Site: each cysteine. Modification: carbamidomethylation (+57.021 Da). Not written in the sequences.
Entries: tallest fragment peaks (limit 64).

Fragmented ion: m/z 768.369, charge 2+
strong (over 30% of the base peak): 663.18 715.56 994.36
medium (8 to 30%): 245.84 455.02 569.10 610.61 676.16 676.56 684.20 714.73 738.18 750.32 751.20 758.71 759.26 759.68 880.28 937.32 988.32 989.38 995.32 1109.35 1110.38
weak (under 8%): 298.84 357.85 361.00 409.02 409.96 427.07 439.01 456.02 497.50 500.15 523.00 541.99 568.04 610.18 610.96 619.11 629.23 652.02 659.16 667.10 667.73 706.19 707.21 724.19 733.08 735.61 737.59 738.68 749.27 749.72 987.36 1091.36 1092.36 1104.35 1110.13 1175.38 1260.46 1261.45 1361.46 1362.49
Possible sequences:
1. ALNQN[+0.9840]GGPVDHAWR | firm, 99%
PTMs: deamidation on N5; Monoisotopic mass: 1534.7277 Da; Intensity explained: 33%; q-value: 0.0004; Observed mass: 1534.723 Da; Order not shown by the fragments: A1-L2, P8-V9
Assignments:
- y2, 361.00
- b4-H2O, 409.02
- b4, 427.07
- b5, 541.99
- y4, 569.10
- y11++, 619.11
- y12++, 676.16
- y5, 684.20
- p-H2O++, 759.26
- y7, 880.28
- y8, 937.32
- y9, 994.36
- y9 isotope, 995.32
- y10-H2O, 1091.36
- b11, 1104.35
- y10, 1109.35
- b12, 1175.38
- b13, 1361.46
- b13 isotope, 1362.49

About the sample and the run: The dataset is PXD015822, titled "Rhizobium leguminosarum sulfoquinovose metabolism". This sample is of Rhizobium cf. leguminosarum origin. Sample details: material: whole cell lysate; treatment: sulfoquinovose. The peptides come from proteins digested with trypsin. Instrument: LTQ Orbitrap Elite, CID. The fragment scans are low resolution (about ±0.5 m/z).